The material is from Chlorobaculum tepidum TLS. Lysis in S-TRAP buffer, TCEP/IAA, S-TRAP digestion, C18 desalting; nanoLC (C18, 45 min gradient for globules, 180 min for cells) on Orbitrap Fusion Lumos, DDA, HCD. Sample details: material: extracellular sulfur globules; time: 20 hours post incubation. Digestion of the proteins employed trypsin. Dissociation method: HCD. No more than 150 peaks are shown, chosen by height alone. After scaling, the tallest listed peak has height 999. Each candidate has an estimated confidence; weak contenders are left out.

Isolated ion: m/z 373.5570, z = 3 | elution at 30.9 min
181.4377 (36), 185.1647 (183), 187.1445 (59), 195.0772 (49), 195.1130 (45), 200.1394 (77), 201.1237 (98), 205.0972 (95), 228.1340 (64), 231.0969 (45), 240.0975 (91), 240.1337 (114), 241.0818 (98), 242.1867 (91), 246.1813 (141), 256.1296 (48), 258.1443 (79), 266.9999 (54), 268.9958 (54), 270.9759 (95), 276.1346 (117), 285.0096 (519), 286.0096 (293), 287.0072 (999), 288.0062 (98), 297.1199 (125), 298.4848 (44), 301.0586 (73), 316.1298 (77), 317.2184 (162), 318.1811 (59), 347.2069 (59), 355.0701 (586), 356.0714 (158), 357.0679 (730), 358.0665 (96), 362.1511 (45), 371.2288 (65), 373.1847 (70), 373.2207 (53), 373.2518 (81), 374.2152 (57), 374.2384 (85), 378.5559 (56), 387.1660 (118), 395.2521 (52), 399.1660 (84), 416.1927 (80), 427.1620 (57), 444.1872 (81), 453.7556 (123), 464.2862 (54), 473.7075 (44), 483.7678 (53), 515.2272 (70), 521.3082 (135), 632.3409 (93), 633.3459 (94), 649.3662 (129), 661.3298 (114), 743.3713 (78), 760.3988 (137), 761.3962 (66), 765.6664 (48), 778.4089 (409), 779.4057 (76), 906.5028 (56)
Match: VLKEQGFAVK (almost certain)
Mass error: -0.3 ppm | From protein: ACT domain-containing protein (CT0111, Q8KG57) | Residues: 58-67 | Protein's organism: Chlorobaculum tepidum | Residues the ladder does not order: V1-L2, V9-K10
Annotated peaks:
  246.1813 y2
  317.2184 y3
  464.2862 y4
  521.3082 y5
  649.3662 y6
  778.4089 y7
  906.5028 y8
  453.7556 y8^2
  632.3409 y6-NH3
  760.3988 y7-H2O
  185.1647 a2
  276.1346 internal-GFA
  318.1811 internal-FAV
  371.2288 internal-LKE
  761.3962 y7-H2O M+1
  779.4057 y7 M+1